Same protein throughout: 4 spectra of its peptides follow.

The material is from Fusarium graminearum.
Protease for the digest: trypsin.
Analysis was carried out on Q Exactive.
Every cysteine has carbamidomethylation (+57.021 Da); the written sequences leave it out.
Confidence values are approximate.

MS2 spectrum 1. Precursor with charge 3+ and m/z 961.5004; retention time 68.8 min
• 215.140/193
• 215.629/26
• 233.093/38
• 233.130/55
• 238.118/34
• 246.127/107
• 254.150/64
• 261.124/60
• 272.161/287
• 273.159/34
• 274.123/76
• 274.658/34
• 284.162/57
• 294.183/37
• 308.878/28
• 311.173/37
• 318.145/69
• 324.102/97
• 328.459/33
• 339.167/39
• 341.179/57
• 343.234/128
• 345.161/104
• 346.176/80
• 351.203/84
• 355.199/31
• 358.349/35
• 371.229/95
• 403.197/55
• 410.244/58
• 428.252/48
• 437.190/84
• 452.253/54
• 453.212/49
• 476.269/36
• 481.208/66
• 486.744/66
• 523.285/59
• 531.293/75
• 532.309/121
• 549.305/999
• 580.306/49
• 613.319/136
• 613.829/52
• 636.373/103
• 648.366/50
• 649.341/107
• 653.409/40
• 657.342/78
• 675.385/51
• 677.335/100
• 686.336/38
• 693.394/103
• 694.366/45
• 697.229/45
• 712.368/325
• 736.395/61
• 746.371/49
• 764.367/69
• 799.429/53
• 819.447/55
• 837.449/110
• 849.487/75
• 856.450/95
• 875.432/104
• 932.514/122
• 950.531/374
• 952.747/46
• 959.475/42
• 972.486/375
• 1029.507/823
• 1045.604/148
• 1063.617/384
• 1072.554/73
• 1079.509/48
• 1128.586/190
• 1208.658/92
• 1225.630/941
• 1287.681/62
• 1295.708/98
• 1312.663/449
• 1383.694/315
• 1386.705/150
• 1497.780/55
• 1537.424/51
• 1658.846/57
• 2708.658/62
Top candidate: TLGVGPPGSALLYCIASPVGPYYPTGFK (very strong, 99%)
Peak labels: 215.140 b2, 233.130 internal PY-CO, 246.127 internal CI-CO, 254.150 b3-H2O, 261.124 internal PY, 272.161 b3, 274.123 internal CI, 284.162 internal SPV, 294.183 y2, 311.173 internal GVGP, 318.145 internal GPY, 324.102 internal YC, 339.167 internal PPGS, 343.234 a4, 345.161 internal CIA, 351.203 y3, 355.199 internal ASPV, 371.229 b4, 403.197 internal PTGF, 410.244 b5-H2O, 428.252 b5, 437.190 internal LYC, 452.253 y4, 481.208 internal GPYY, 486.744 y8++, 531.293 y5-H2O, 549.305 y5, 613.319 y11++, 677.335 internal PVGPYY, 712.368 y6, 837.449 b10, 875.432 y7, 932.514 b11-H2O, 950.531 b11, 972.486 y8, 1029.507 y9, 1045.604 b12-H2O, 1063.617 b12, 1128.586 y10, 1225.630 y11, 1312.663 y12, 1383.694 y13, 1386.705 b14

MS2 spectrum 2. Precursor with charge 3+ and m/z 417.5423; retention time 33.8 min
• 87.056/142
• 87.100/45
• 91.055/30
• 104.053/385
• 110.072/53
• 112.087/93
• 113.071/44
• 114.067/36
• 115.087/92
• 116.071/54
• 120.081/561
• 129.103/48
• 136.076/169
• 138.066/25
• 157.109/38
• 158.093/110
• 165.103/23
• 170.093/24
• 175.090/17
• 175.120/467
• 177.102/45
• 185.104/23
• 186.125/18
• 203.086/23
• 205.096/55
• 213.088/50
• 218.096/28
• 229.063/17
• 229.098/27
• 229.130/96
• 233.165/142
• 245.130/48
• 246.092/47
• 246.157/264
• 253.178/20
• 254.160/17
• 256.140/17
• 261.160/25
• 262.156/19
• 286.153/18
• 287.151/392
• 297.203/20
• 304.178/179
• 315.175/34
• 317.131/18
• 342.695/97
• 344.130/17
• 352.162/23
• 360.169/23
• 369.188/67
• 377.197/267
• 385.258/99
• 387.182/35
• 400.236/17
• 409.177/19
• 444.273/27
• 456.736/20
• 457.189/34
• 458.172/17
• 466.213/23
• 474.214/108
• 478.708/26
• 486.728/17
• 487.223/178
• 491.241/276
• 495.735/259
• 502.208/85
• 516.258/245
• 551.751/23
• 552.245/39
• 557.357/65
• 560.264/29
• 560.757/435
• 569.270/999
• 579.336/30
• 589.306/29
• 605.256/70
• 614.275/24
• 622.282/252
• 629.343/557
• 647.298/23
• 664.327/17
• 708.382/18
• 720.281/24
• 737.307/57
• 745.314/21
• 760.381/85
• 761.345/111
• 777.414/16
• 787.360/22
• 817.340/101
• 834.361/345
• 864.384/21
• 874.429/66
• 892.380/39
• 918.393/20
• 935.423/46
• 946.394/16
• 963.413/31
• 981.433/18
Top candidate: LFRPDMNMAR (very strong, 99%)
Peak labels: 87.056 N immonium, 104.053 M immonium, 112.087 R-NH3 immonium, 120.081 F immonium, 157.109 y1-H2O, 158.093 y1-NH3, 175.090 internal MA-CO, 175.120 y1, 203.086 internal MA, 213.088 internal PD, 218.096 internal MN-CO, 229.130 y2-NH3, 233.165 a2, 246.092 internal MN, 246.157 y2, 254.160 internal RP, 261.160 b2, 304.178 internal FR, 315.175 b5++, 317.131 internal NMA, 344.130 internal PDM, 360.169 y3-NH3, 369.188 internal RPD, 377.197 y3, 400.236 b3-NH3, 458.172 internal PDMN, 474.214 y4-NH3, 486.728 y8-H2O++, 487.223 y8-NH3++, 491.241 y4, 495.735 y8++, 516.258 internal FRPD, 560.264 y9-H2O++, 560.757 y9-NH3++, 569.270 y9++, 605.256 y5-NH3, 622.282 y5, 629.343 b5, 720.281 y6-NH3, 737.307 y6, 760.381 b6, 817.340 y7-NH3, 834.361 y7, 874.429 b7

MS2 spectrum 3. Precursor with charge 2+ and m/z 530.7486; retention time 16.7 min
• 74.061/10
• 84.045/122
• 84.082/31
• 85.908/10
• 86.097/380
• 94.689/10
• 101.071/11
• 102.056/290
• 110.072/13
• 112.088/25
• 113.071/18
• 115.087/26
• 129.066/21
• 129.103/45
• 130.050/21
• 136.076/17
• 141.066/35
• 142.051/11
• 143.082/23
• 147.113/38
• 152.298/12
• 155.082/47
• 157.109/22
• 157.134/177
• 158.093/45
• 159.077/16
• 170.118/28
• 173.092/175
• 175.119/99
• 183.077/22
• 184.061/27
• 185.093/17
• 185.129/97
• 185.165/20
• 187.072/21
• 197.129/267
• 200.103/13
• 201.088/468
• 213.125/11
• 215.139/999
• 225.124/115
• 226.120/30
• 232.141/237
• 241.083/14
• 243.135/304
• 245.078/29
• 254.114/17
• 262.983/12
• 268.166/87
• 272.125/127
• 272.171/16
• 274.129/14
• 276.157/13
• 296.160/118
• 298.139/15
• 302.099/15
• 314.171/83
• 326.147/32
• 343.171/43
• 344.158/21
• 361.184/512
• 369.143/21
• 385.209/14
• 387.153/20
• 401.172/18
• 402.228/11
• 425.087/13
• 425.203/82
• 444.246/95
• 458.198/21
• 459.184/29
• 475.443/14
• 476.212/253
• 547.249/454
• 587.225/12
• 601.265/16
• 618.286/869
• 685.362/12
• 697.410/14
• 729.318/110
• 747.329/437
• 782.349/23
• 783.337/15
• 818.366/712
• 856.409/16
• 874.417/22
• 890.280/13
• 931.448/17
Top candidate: ELAEAADEGR (very strong, 99%)
Peak labels: 84.045 E-H2O immonium, 86.097 L/I immonium, 102.056 a1, 112.088 R-NH3 immonium, 115.087 internal AA-CO, 143.082 internal AA, 157.109 y1-H2O, 157.134 internal LA-CO, 158.093 y1-NH3, 159.077 internal AD-CO, 173.092 internal AE-CO, 175.119 y1, 183.077 internal AE-H2O, 185.129 internal LA, 187.072 internal AD, 201.088 internal AE, 215.139 a2, 225.124 b2-H2O, 232.141 y2, 243.135 b2, 245.078 internal DE, 254.114 internal AEA-H2O, 272.125 internal AEA, 274.129 y5++, 296.160 b3-H2O, 302.099 internal DEG, 314.171 b3, 343.171 y3-H2O, 344.158 y3-NH3, 361.184 y3, 385.209 internal LAEA, 387.153 internal EAAD, 401.172 y8-NH3++, 425.203 b4-H2O, 458.198 y4-H2O, 459.184 y4-NH3, 476.212 y4, 547.249 y5, 601.265 y6-NH3, 618.286 y6, 729.318 y7-H2O, 747.329 y7, 818.366 y8, 931.448 y9

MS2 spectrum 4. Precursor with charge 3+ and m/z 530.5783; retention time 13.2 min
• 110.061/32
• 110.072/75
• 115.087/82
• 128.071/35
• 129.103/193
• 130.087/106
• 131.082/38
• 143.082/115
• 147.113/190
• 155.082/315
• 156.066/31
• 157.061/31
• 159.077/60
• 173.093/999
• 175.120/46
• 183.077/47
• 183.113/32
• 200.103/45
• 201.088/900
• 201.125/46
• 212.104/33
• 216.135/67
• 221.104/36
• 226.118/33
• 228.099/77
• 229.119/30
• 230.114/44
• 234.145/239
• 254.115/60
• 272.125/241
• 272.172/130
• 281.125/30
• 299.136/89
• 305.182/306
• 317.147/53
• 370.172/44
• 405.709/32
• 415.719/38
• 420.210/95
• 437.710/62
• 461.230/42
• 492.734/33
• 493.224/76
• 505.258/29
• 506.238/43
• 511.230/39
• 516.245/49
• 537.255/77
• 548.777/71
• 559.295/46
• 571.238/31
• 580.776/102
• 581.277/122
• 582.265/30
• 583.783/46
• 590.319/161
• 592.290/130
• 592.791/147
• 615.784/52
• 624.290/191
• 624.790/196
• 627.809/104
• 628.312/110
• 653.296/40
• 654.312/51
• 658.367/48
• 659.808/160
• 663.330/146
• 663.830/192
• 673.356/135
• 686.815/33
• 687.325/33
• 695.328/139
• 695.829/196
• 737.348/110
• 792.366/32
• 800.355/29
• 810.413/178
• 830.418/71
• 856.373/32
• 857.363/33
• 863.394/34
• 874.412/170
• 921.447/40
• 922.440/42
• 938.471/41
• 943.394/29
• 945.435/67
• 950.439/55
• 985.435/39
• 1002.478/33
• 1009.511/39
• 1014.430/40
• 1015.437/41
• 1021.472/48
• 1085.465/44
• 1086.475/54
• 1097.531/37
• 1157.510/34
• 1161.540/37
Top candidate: AEAASSAQHM(ox)GLDASK (very strong, 99%)
Peak labels: 110.072 H immonium, 115.087 internal AA-CO, 129.103 y1-H2O, 130.087 y1-NH3, 131.082 internal AS-CO, 143.082 internal AA, 147.113 y1, 159.077 internal AS, 173.093 a2, 183.077 b2-H2O, 200.103 internal AQ, 201.088 b2, 201.125 internal LD-CO, 212.104 internal AAS-H2O, 216.135 y2-H2O, 229.119 internal LD, 230.114 internal AAS, 234.145 y2, 254.115 b3-H2O, 272.125 b3, 305.182 y3, 317.147 internal AASS, 405.709 y8-CH4SO++, 420.210 y4, 437.710 y8++, 492.734 y9-H2O++, 493.224 y9-NH3++, 505.258 y10-CH4SO++, 537.255 y10++, 548.777 y11-CH4SO++, 580.776 y11++, 581.277 y11++ 13C, 590.319 y6, 592.290 y12-CH4SO++, 592.791 y12-CH4SO++ 13C, 624.290 y12++, 624.790 y12++ 13C, 627.809 y13-CH4SO++, 628.312 y13-CH4SO++ 13C, 659.808 y13++, 663.330 y14-CH4SO++, 663.830 y14-CH4SO++ 13C, 673.356 y7-CH4SO, 686.815 y14-NH3++, 695.328 y14++, 695.829 y14++ 13C, 737.348 y7, 810.413 y8-CH4SO, 874.412 y8, 938.471 y9-CH4SO, 985.435 y9-NH3, 1002.478 y9, 1009.511 y10-CH4SO

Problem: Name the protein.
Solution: Branched-chain-amino-acid aminotransferase (FUG_LOCUS187972, A0A2H3FCL3, Gibberella zeae).

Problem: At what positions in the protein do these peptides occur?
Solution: AEAASSAQHMGLDASK (32-47), LFRPDMNMAR (128-137), TLGVGPPGSALLYCIASPVGPYYPTGFK (190-217), ELAEAADEGR (336-345).

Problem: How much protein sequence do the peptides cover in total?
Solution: Covered residues: 64/408 (16%).